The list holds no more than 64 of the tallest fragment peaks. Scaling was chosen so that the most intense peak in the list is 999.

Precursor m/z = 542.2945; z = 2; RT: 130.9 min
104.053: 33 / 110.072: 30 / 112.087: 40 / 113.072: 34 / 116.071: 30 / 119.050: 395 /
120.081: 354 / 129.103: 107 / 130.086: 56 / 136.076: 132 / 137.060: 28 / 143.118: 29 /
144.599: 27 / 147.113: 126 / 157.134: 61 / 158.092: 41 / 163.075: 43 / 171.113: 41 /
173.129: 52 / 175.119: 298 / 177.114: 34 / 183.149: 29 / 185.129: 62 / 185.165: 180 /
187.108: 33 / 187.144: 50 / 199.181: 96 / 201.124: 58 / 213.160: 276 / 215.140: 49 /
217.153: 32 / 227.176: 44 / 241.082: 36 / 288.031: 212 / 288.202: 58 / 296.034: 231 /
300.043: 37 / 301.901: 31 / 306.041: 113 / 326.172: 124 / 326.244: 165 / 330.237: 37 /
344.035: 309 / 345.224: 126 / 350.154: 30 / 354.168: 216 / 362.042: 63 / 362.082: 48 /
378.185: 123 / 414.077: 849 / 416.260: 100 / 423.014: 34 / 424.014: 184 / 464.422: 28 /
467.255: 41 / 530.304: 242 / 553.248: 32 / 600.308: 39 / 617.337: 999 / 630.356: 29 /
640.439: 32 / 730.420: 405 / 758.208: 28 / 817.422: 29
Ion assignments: y1 +R (175.119), y2 +L (288.202), y3 +G (345.224), y4 +A (416.260), y5 +N (530.304), y6 +S (617.337), y7 +L (730.420), b2 +[Gln->pyro-Glu]-QE (241.082), b3 +I (354.168), b4 +L (467.255), y1-NH3 (158.092), y6-NH3 (600.308), a3 (326.172), imm R-NH3 (112.087)
Likeliest peptide: [Gln->pyro-Glu]-QEILSNAGLR (99%)
Elemental formula: C46H78N14O16; Calculated monoisotopic mass: 1082.5720 Da; Precursor mass error: +2.2 ppm; Matched intensity: 35%; Bond coverage: 8 of 9; Neutral mass: 1082.574 Da; Order taken from the database: Q1-E2

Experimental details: The sample analysed here came from Homo sapiens. The digesting enzyme was trypsin. Fragmentation | HCD.